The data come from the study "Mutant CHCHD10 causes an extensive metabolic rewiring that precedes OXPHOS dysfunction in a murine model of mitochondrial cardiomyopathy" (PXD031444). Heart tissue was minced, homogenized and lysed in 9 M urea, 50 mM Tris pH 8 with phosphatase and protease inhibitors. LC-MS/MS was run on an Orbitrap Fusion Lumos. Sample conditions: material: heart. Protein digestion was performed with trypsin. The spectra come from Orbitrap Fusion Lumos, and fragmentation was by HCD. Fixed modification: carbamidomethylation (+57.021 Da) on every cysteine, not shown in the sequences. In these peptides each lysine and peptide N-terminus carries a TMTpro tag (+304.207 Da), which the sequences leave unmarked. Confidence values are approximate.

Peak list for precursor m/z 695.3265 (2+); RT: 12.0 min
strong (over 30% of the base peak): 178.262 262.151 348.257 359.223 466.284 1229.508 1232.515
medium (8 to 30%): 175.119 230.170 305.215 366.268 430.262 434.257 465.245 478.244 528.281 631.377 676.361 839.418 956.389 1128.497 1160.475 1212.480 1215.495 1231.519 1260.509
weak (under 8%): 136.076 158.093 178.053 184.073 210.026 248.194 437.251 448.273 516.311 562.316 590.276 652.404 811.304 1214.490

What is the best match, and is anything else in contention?
EQNYCESR, very strong, 99%

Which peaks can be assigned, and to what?
mz,ion
262.151,y2
305.215,cleaved tag
956.389,y7
175.119,y1
676.361,b3
434.257,b1
839.418,b4
1128.497,b6
136.076,imm Y
158.093,y1-NH3
811.304,y6-NH3
562.316,b2

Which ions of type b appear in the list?
b1, b2, b3, b4 and b6.

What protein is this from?
Golgi to ER traffic protein 4 homolog (Get4, Q9D1H7), residues 156 to 163.